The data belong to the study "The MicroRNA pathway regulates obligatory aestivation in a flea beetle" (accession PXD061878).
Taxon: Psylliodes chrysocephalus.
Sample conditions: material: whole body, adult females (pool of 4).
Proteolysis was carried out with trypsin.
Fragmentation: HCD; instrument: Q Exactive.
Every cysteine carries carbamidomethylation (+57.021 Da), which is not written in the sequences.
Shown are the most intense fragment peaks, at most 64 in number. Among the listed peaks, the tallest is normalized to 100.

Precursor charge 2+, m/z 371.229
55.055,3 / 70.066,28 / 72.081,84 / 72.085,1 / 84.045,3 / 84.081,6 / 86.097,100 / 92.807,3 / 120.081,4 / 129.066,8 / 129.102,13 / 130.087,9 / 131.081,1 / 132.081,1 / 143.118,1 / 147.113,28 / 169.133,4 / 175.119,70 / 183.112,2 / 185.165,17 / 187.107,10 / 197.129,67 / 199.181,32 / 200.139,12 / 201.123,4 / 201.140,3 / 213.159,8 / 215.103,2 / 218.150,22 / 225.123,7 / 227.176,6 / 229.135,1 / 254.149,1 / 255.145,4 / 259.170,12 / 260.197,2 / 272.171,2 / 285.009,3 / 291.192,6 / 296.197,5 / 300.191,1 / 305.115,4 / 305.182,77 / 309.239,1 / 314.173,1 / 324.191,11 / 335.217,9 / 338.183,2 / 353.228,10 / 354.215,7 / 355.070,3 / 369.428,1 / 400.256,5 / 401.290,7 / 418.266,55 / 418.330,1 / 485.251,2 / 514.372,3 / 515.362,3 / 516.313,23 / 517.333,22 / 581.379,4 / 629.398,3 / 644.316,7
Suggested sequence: (-17.03)-QIVLSAK
Assignment confidence: 0.99
Close rivals: none close
Modifications: cyclisation to pyroglutamate on the N-terminus | Monoisotopic mass: 740.4432 Da | Intensity explained: 66% | From protein: Uncharacterized protein (PSYICH_LOCUS15705, A0A9P0D7K9) | Species: Psylliodes chrysocephalus
Peak labels: 147.11 (y1), 218.15 (y2), 305.18 (y3), 418.27 (y4), 517.33 (y5), 259.17 (y5++), 225.12 (b2), 324.19 (b3), 129.10 (y1-H2O), 130.09 (y1-NH3), 200.14 (y2-H2O), 201.12 (y2-NH3), 400.26 (y4-H2O), 84.05 (a1), 197.13 (a2), 296.20 (a3), 185.17 (int(IV-CO)), 213.16 (int(IV)), 300.19 (int(VLS)), 72.08 (imm(V)), 84.08 (imm(K-NH3)), 86.10 (imm(L/I))